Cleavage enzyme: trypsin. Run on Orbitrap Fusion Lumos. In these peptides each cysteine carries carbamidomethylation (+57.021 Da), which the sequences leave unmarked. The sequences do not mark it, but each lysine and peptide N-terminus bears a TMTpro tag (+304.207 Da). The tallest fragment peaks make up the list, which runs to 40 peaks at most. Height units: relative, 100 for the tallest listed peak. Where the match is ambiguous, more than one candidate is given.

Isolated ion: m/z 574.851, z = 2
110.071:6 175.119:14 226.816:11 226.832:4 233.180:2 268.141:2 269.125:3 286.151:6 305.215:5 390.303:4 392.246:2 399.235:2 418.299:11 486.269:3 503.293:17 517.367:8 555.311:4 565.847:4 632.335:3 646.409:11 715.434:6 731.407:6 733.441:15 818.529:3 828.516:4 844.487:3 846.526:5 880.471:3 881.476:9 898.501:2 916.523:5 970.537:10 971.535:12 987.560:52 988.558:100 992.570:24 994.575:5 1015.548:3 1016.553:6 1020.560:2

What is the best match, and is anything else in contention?
LVESLQR
Confidence: 99%

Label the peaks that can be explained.
503.293  y(4)
733.441  b(4)
175.119  y(1)
646.409  b(3)
418.299  b(1)
517.367  b(2)
731.407  y(6)
715.434  b(4)-18
286.151  y(2)-17
846.526  b(5)
305.215  intact tag
565.847  prec-18^2
390.303  a(1)
828.516  b(5)-18
632.335  y(5)
486.269  y(4)-17
818.529  a(5)
399.235  y(3)-17

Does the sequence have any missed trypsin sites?
No site was missed.